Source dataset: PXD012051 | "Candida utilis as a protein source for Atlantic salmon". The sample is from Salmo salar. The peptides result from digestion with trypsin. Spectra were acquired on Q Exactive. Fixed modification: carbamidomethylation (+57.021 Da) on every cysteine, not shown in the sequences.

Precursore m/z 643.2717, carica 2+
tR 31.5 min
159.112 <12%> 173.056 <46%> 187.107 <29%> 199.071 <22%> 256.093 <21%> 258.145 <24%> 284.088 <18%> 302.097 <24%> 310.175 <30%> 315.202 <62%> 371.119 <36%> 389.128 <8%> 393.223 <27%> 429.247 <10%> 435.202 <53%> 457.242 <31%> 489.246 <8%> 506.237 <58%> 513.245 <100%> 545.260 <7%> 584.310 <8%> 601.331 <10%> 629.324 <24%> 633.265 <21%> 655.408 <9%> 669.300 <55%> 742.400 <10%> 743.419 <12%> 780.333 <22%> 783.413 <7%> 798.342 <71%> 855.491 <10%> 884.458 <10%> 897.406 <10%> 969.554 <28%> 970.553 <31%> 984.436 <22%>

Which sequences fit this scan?
- N[+0.9840]GESVEYACQK, almost certain

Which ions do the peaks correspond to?
159.11 (int(SV-CO)), 173.06 (b2), 187.11 (int(SV)), 258.15 (y2-NH3), 284.09 (b3-H2O), 302.10 (b3), 371.12 (b4-H2O), 389.13 (b4), 435.20 (y3), 506.24 (y4), 669.30 (y5), 780.33 (y6-H2O), 798.34 (y6), 897.41 (y7), 984.44 (y8)

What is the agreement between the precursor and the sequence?
Against the calculated m/z of 643.2719, the error is -0.3 ppm.

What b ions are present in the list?
b2, b3 and b4.